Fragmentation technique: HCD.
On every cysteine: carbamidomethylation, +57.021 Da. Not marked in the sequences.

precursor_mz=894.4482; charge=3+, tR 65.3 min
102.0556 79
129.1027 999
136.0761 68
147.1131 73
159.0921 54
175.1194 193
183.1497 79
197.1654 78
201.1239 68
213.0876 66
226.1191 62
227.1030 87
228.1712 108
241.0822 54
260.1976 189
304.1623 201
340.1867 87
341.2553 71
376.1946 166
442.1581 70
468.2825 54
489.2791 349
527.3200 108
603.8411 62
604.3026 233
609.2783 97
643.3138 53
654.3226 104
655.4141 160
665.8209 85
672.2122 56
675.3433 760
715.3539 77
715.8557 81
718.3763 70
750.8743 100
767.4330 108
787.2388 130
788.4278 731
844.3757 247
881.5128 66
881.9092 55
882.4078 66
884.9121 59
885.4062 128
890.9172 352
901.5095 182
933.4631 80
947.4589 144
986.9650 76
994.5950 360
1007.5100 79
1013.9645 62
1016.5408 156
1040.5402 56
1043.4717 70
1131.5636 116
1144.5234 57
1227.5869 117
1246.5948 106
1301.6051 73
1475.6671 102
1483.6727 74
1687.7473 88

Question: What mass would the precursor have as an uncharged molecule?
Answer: 2680.323 Da = 3 × (m/z − 1.00728).

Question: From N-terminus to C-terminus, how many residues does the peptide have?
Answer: Length: 25 residues.

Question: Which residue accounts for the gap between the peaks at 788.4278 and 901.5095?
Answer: Gap: 113.0817 | Match: leucine or isoleucine (L/I) | Residue mass: 113.0841

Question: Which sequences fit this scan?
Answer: {"KVLGEKPELPDGGDDDDIIADISNR": "near certain"}

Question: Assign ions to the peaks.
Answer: 175.1194: y1 | 376.1946: y3 | 489.2791: y4 | 604.3026: y5 | 675.3433: y6 | 788.4278: y7 | 901.5095: y8 | 1016.5408: y9 | 1131.5636: y10 | 1246.5948: y11 | 1475.6671: y14 | 1687.7473: y16 | 844.3757: y16++ | 1013.9645: y19++ | 1227.5869: y23++ | 228.1712: b2 | 341.2553: b3 | 527.3200: b5 | 655.4141: b6 | 881.5128: b8 | 994.5950: b9 | 603.8411: b11++ | 718.3763: b14++ | 890.9172: b17++ | 947.4589: b18++ | 881.9092: b17-H2O++ | 882.4078: b17-NH3++ | 201.1239: int. IS | 213.0876: int. PD | 227.1030: int. PE | 340.1867: int. PEL | 442.1581: int. PDGGD | 468.2825: int. KPEL | 102.0556: immonium E

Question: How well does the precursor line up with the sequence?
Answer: +1.3 ppm, based on a calculated m/z of 894.4470.